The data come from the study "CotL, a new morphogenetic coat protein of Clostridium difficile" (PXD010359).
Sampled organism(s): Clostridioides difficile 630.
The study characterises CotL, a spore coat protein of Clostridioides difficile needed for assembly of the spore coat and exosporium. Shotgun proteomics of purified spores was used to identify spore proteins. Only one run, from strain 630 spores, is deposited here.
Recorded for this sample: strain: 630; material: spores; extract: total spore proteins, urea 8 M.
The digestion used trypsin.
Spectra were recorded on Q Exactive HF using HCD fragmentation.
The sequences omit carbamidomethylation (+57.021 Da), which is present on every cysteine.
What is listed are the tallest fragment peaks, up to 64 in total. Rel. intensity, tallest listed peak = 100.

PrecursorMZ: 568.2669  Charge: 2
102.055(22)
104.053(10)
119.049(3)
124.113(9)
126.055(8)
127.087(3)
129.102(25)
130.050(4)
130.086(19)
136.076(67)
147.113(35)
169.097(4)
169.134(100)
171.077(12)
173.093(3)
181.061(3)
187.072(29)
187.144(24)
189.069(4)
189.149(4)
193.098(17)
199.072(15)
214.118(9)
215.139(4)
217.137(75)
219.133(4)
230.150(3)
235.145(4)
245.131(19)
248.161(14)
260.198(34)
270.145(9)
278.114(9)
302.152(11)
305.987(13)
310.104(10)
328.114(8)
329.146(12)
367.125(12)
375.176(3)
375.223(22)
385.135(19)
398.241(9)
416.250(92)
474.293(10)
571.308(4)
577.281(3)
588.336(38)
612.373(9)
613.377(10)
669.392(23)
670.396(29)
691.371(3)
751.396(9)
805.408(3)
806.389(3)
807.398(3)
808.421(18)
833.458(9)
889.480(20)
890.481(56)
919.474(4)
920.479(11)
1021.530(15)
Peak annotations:
mz,ion
102.055,Imm-E
129.102,y1-H2O+
130.086,y1-NH3+
136.076,Imm-Y
147.113,y1+
171.077,a2+
181.061,b2-H2O+
199.072,b2+
260.198,y2+
310.104,b3-H2O+
328.114,b3+
329.146,NVD internal
367.125,b4-H2O+
375.223,y3+
385.135,b4+
474.293,y4+
571.308,y5-NH3+
588.336,y5+
751.396,y6+
808.421,y7+
Plausible peptides: {"(-17.03)-QSEGYNVDIK": "99%"}
Matched intensity: 36%
Bonds covered: 8 of 9
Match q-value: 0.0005
Protein match: Multifunctional fusion protein (gcvTPA, Q186L1)
Species: Clostridioides difficile
Order not fixed by the main ion series: Q1-S2
Likely co-fragmented peptide: IMGYGPVPATK, 2+, precursor 567.30. Ions: b2+ 245.131, y2+ 248.161, b3+ 302.152, y4+ 416.250, y6+ 612.373, y7+ 669.392, y9+ 889.480